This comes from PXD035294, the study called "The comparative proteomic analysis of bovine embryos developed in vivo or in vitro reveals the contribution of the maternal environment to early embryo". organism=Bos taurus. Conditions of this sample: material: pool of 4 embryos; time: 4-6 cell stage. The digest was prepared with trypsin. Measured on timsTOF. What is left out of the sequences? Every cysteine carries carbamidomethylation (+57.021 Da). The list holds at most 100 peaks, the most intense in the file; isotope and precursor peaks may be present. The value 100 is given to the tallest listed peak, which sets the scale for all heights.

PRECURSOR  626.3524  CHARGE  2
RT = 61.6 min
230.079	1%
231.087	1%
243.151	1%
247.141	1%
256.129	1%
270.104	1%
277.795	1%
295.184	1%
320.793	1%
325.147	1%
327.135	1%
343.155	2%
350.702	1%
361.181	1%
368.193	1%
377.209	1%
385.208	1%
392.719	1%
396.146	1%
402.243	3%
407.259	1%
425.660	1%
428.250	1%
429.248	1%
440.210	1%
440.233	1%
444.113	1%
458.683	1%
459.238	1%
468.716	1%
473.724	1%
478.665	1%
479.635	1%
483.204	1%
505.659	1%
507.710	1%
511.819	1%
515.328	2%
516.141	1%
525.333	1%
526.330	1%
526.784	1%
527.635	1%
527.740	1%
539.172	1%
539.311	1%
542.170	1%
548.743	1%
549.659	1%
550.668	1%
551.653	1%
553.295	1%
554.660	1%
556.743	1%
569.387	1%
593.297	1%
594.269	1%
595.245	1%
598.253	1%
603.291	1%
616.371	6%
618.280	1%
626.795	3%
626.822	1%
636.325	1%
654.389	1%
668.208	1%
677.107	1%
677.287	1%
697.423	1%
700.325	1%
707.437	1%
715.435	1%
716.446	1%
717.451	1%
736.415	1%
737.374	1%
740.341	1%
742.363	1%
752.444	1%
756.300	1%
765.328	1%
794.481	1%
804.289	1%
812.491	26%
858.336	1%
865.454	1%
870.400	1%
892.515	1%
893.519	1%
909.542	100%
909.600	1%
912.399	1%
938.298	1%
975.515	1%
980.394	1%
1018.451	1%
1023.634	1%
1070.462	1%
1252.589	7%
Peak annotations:
b3: 230.079
b4-H2O: 325.147
b4: 343.155
y3: 402.243
internal-LPPV: 407.259
b5: 440.210
y9++: 511.819
y4: 515.328
internal-PVTLQ: 539.311
y5: 616.371
b7: 636.325
y6-H2O: 697.423
y6: 715.435
b8: 737.374
y7-H2O: 794.481
y7: 812.491
y8-NH3: 892.515
y8-NH3 iso1: 893.519
y8: 909.542
Proposed peptide: DGGLPPVTLQVR, 99%
Mods: none | Formula: C55H94N16O17 | Intensity explained: 68% | Bond coverage: 7 of 11 | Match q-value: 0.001 | Protein: Ladinin-1 (A0AAA9RYM6) | Position in protein: 176-187 | Species: Bos taurus | Peptide ends: one end was not made by the enzyme | Order not shown by the fragments: D1-G3, Q10-R12